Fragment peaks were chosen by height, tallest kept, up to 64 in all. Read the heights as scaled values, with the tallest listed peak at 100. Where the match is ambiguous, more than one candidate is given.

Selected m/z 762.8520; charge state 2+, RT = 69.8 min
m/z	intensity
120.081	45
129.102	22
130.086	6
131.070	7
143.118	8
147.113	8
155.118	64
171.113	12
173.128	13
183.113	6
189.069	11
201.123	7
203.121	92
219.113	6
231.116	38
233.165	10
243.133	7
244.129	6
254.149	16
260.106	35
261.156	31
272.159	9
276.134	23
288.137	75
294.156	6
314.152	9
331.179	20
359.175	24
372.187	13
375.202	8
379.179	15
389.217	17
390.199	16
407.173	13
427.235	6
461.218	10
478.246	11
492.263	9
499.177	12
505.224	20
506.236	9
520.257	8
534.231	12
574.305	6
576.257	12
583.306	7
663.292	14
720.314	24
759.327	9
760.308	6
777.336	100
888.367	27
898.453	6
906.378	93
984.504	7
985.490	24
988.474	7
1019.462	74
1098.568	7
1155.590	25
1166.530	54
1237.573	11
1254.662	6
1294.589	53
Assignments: immonium F at 120.081; y1-H2O at 129.102; y1-NH3 at 130.086; y1 at 147.113; MG internal at 189.069; a2 at 203.121; AF internal at 219.113; b2 at 231.116; LE internal at 243.133; y2-NH3 at 244.129; MGA internal at 260.106; y2 at 261.156; GAF internal at 276.134; b3 at 288.137; a4 at 331.179; b4 at 359.175; y3-H2O at 372.187; GAFL internal at 389.217; y3 at 390.199; MGAF internal at 407.173; y4 at 505.224; y5 at 576.257; y6 at 663.292; y7 at 720.314; y8-H2O at 759.327; y8-NH3 at 760.308; y8 at 777.336; y9-H2O at 888.367; y9 at 906.378; y10 at 1019.462; y11 at 1166.530; y12 at 1237.573; y13 at 1294.589
ID: VMGAFLEGGSADENK
P(correct): 99%
Mods: none | Formula: C64H101N17O24S | Monoisotopic mass: 1523.6926 Da | Precursor error: -2.1 ppm | Explained intensity: 74% | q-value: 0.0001
Looks chimeric with: VATVGLSDTVYTATK [z=2] - b2 at 171.113; b3 at 272.159; y5 at 583.306; y8 at 898.453; y10 at 1098.568; y11 at 1155.590; y12 at 1254.662

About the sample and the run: The analysed material came from Marchantia polymorpha. The protein sample was treated with trypsin for digestion. Acquisition: HCD on Orbitrap Exploris 480.